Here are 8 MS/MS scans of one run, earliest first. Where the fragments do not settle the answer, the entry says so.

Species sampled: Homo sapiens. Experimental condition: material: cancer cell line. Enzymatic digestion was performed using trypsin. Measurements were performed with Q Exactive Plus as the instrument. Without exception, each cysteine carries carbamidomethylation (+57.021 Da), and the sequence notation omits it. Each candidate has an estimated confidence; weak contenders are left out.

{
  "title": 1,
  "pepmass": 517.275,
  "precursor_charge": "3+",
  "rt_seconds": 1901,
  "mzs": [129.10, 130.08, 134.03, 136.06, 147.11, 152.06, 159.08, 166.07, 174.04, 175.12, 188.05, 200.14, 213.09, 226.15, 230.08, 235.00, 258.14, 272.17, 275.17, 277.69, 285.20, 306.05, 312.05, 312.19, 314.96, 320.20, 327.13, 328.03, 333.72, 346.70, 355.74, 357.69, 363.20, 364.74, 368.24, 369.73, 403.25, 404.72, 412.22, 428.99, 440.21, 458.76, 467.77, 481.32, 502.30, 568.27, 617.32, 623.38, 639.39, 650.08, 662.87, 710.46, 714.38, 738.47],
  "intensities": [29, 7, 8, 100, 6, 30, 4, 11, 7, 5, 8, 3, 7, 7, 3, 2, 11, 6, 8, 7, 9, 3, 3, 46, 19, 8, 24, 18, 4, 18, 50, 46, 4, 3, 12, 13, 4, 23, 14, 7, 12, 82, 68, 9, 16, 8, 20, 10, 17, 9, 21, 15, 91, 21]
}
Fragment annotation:
147.11: y1 +K
275.17: y2 +Q
502.30: y4 +NI
617.32: y5 +D
714.38: y6 +P
357.69: y6 2+
285.20: b2 +RK
129.10: y1-H2O
130.08: y1-NH3
258.14: y2-NH3
368.24: b3-H3PO4
481.32: b4-H3PO4
639.39: b6-H3PO4
320.20: b6-H3PO4 2+
738.47: b7-H3PO4
369.73: b7-H3PO4 2+
327.13: int(PDN)
440.21: int(PDNI)
568.27: int(PDNIQ)
Top candidate: RKT[+79.9663]ITGVPDNIQK - 70%; else RKTIT[+79.9663]GVPDNIQK - 30%
These differ only in where the modification sits.
Precursor neutral mass: 1548.803 Da

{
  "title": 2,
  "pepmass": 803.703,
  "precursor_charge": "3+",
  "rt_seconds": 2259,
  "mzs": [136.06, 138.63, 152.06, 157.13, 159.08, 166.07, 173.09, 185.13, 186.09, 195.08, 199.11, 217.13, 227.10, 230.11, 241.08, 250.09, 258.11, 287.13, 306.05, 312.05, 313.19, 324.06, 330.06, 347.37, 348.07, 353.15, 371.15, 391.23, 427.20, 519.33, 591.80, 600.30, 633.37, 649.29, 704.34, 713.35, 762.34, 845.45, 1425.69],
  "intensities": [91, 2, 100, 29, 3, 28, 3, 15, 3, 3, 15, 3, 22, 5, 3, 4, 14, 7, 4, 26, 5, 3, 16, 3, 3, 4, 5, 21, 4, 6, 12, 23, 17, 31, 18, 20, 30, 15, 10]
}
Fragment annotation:
391.23: y3 +PFK
519.33: y4 +K
633.37: y5 +N
845.45: y7 +PD
649.29: y11 2+
762.34: y13 2+ +PE
185.13: b2 +AL
313.19: b3 +Q
600.30: b6 +ESA
1425.69: y13-H3PO4
713.35: y13-H3PO4 2+
157.13: a2
230.11: int(ATG)
287.13: int(TGQ)
Top candidate: ALQESATGQPEPTSS[+79.9663]PDNKPFK - 65%; else ALQESATGQPEPTS[+79.9663]SPDNKPFK - 15%; else ALQESATGQPEPT[+79.9663]SSPDNKPFK - 10%
These differ only in where the modification sits.
Precursor neutral mass: 2408.087 Da

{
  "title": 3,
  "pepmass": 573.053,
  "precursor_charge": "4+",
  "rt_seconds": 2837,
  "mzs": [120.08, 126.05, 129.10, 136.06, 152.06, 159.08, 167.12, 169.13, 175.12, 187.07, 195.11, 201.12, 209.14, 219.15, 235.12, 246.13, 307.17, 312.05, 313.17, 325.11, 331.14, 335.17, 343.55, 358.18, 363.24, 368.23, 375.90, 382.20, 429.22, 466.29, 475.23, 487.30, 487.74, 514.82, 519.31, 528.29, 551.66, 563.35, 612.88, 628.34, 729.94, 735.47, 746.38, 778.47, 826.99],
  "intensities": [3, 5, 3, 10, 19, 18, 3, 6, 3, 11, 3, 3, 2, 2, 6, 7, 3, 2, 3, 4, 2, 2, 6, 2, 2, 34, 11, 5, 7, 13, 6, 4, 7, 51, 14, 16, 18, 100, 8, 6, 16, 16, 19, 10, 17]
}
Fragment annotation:
175.12: y1 +R
735.47: y6
368.23: y6 2+
466.29: y8 2+ +PV
514.82: y9 2+ +P
343.55: y9 3+
563.35: y10 2+ +P
375.90: y10 3+
612.88: y11 2+ +V
729.94: y13 2+ +PH
778.47: y14 2+ +P
519.31: y14 3+
826.99: y15 2+ +P
551.66: y15 3+
187.07: b2 +DA
159.08: a2
167.12: int(PP-CO)
195.11: int(PP)
235.12: int(PH)
429.22: int(PPPH)
528.29: int(PPPHV)
Top candidate: DASS[+79.9663]PVPPPHVPPPVPPLRPR - 80%; else DAS[+79.9663]SPVPPPHVPPPVPPLRPR - 20%
These differ only in where the modification sits.
Precursor neutral mass: 2288.183 Da

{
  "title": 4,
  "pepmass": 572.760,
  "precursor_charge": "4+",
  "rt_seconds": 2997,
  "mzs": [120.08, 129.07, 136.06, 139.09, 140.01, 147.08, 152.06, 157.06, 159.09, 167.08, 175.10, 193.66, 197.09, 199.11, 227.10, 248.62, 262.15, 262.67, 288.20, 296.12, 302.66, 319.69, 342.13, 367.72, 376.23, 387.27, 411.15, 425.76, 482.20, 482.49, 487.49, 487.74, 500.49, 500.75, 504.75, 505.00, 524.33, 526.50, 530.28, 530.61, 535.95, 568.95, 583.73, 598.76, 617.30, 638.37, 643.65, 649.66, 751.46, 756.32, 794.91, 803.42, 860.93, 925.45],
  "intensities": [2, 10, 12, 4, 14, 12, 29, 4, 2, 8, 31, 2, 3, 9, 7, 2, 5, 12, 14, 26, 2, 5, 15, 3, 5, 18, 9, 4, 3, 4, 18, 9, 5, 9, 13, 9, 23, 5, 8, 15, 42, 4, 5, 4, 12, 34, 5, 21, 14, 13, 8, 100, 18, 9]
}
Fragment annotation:
288.20: y2 +LR
387.27: y3 +V
524.33: y4 +H
262.67: y4 2+
638.37: y5 +N
319.69: y5 2+
751.46: y6 +L
376.23: y6 2+
425.76: y7 2+ +V
803.42: y13 2+
535.95: y13 3+
860.93: y14 2+ +D
925.45: y15 2+ +E
617.30: y15 3+
649.66: y16 3+ +P
487.49: y16 4+
367.72: y6-NH3 2+
794.91: y13-NH3 2+
157.06: b2-H2O
147.08: a2
199.11: int(PE-CO)
227.10: int(PE)
342.13: int(PED)
756.32: int(PERDEE)
487.74: y16 4+ isotope
Top candidate: SSS[+79.9663]PEDPERDEEVLNHVLR - 45%; else SS[+79.9663]SPEDPERDEEVLNHVLR - 35%; else S[+79.9663]SSPEDPERDEEVLNHVLR - 20%
These differ only in where the modification sits.
Precursor neutral mass: 2287.011 Da

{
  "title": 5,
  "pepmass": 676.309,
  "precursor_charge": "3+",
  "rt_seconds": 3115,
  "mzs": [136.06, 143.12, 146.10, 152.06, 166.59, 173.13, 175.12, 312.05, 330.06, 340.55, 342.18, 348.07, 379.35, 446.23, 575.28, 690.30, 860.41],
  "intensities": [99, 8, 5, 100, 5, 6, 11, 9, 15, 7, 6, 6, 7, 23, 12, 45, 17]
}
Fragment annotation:
175.12: y1 +R
446.23: y4 +SPS
575.28: y5 +E
690.30: y6 +D
860.41: y8 +GL
342.18: y3-NH3
173.13: a2
Top candidate: ISHSLYS[+79.9663]GIEGLDESPSR - 30%; else ISHS[+79.9663]LYSGIEGLDESPSR - 25%; else IS[+79.9663]HSLYSGIEGLDESPSR - 20%; else ISHSLY[+79.9663]SGIEGLDESPSR - 15%
These differ only in where the modification sits.
Precursor neutral mass: 2025.905 Da

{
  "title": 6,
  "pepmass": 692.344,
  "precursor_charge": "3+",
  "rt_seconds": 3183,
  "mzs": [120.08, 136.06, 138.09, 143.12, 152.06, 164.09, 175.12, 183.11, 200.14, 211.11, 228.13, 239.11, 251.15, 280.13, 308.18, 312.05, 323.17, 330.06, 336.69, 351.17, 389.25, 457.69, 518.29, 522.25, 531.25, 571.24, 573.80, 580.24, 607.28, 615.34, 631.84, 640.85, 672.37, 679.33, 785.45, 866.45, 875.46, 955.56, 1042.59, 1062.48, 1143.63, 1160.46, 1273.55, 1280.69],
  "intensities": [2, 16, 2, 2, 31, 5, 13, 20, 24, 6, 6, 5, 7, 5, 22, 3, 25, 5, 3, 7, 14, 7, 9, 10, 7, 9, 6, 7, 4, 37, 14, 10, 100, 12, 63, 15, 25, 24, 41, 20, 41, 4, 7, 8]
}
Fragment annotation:
175.12: y1 +R
389.25: y3 +TL
518.29: y4 +E
615.34: y5 +P
308.18: y5 2+
672.37: y6 +G
336.69: y6 2+
785.45: y7 +L
955.56: y9 +GI
1042.59: y10 +S
1143.63: y11 +T
1280.69: y12 +H
640.85: y12 2+
228.13: b2 +QV
631.84: y12-H2O 2+
875.46: y17-H3PO4 2+
211.11: b2-NH3
457.69: b8-H2O 2+
1160.46: b11-NH3
580.24: b11-H2O 2+
1273.55: b12-NH3
200.14: a2
239.11: int(HT)
251.15: int(LH)
Top candidate: QVSAS[+79.9663]ELHTSGILGPETLR - 60%; else QVS[+79.9663]ASELHTSGILGPETLR - 40%
These differ only in where the modification sits.
Precursor neutral mass: 2074.010 Da

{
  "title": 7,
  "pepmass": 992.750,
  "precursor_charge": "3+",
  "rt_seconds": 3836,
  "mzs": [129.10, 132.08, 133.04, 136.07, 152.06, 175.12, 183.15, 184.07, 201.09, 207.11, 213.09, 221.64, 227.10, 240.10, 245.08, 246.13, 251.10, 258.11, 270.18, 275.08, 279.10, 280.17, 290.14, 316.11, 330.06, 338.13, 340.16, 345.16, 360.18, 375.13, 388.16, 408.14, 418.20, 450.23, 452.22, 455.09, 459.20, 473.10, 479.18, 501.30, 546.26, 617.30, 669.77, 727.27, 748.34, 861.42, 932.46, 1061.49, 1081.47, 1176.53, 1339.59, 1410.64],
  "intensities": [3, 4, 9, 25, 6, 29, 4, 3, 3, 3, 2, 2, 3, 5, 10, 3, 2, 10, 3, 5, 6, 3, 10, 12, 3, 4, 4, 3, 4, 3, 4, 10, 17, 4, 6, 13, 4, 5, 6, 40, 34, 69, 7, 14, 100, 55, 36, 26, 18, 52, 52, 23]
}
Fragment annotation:
175.12: y1 +R
290.14: y2 +D
418.20: y3 +Q
546.26: y4 +Q
617.30: y5 +A
748.34: y6 +M
861.42: y7 +I
932.46: y8 +A
1176.53: y10 +DE
1339.59: y11 +Y
258.11: b2 +QE
240.10: b2-H2O
338.13: b3-NH3
450.23: b4-H2O
1081.47: b11-H3PO4
201.09: int(EA)
227.10: int(EP)
245.08: int(DE)
251.10: int(YD-CO)
275.08: int(NC)
279.10: int(YD)
316.11: int(DEA)
345.16: int(CLA)
388.16: int(NCL)
408.14: int(YDE)
459.20: int(NCLA)
479.18: int(AYDE)
133.04: C(cam) immonium
Top candidate: QEPLGS[+79.9663]DSEGVNCLAYDEAIMAQQDR - 50%; else QEPLGSDS[+79.9663]EGVNCLAYDEAIMAQQDR - 45%
These differ only in where the modification sits.
Precursor neutral mass: 2975.228 Da

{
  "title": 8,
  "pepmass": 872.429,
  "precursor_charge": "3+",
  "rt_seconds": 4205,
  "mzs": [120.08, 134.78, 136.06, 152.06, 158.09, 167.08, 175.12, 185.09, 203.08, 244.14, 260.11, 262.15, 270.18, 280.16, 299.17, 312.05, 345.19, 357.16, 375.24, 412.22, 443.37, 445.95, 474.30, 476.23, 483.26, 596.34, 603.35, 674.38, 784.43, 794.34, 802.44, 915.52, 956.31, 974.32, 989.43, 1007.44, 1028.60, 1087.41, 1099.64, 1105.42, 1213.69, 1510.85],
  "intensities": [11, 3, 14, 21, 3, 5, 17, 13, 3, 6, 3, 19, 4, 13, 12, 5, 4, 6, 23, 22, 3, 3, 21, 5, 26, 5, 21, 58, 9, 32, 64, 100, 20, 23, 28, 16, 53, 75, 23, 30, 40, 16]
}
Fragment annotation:
175.12: y1 +R
262.15: y2 +S
375.24: y3 +L
474.30: y4 +V
603.35: y5 +E
674.38: y6 +A
802.44: y7 +Q
915.52: y8 +L
1028.60: y9 +L
1099.64: y10 +A
1213.69: y11 +N
1510.85: y14 +PSI
244.14: b2 +RS
1105.42: b9
794.34: b14 2+
158.09: y1-NH3
784.43: y7-H2O
476.23: b4-H3PO4
974.32: b8-H2O
1007.44: b9-H3PO4
1087.41: b9-H2O
167.08: int(PS-H2O)
185.09: int(PS)
299.17: int(INA)
412.22: int(PSIN)
483.26: int(PSINA)
596.34: int(PSINAL)
Top candidate: RSS[+79.9663]YEDSSLPSINALLQAEVLSR - 65%; else RS[+79.9663]SYEDSSLPSINALLQAEVLSR - 20%; else RSSYEDS[+79.9663]SLPSINALLQAEVLSR - 10%
These differ only in where the modification sits.
Precursor neutral mass: 2614.265 Da